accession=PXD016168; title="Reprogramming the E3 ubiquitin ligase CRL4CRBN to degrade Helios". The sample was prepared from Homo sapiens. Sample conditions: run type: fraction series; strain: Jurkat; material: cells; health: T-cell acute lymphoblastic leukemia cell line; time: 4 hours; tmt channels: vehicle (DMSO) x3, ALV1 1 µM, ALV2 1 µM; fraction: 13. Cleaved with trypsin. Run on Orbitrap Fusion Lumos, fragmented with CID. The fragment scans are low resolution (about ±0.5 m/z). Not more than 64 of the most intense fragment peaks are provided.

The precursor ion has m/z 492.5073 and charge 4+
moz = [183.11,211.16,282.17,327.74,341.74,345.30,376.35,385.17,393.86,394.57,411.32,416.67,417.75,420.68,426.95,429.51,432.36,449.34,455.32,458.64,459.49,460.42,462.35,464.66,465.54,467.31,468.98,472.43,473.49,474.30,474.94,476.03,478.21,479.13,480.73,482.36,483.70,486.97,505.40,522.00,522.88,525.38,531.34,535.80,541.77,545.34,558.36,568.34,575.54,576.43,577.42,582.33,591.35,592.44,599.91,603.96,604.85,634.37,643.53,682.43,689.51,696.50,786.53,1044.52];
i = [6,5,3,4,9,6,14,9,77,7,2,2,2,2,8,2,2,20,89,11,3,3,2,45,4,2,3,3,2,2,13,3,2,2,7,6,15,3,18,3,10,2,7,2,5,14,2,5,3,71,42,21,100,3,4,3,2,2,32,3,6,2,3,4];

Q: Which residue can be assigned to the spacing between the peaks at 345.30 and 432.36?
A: They sit 87.06 apart, and that matches serine (S) (residue mass 87.03).

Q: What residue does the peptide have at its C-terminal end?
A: Lysine, symbol K.

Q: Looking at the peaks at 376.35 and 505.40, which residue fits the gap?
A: Taking the difference yields 129.05, in agreement with glutamate (E), residue mass 129.04.

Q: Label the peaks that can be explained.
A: 376.35 y1; 505.40 y2; 576.43 y3; 689.51 y4; 786.53 y5; 393.86 y5++; 462.35 y6++; 599.91 y8++; 643.53 y9++; 474.94 y10+++; 345.30 b1; 432.36 b2; 545.34 b3; 682.43 b4; 341.74 b4++; 385.17 b5++; 1044.52 b7; 522.88 b7++; 591.35 b8++; 464.66 b10+++; 558.36 y3-H2O; 582.33 b8-H2O++; 458.64 b10-H2O+++

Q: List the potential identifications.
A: [+229.1629]-DSLHSC[+57.0215]DHPLAEK[+229.1629]
Confidence: near certain, 99%

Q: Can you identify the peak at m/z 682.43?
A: The peak at m/z 682.43 comes from b4, that is, the first 4 residues (DSLH), charge 1+.

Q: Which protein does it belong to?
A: S phase cyclin A-associated protein in the endoplasmic reticulum (SCAPER, Q9BY12), residues 331 to 343.

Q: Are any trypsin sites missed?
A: No site was missed.